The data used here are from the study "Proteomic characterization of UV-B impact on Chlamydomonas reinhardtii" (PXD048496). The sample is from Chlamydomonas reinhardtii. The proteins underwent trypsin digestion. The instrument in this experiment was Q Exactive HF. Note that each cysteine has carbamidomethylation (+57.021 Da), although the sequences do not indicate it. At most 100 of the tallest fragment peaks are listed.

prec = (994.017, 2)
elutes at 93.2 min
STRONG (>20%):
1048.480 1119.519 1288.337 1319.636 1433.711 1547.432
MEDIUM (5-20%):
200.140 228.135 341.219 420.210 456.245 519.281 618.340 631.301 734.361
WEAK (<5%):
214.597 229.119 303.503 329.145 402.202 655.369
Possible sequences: {"NLLDVITVAEADDVVGTDK": "confident"}
Chemical formula: C85H143N21O33 | Calculated mass: 1986.0157 Da | Share of listed intensity explained: 66% | Residues whose order the peaks leave open: N1-L2, V5-I6, T7-V8, E10-V14, G16-K19
Annotated peaks:
200.140: a2
228.135: b2
229.119: LD internal
341.219: b3
402.202: y4-H2O
420.210: y4
456.245: b4
519.281: y5
1048.480: y10
1119.519: y11
1319.636: y13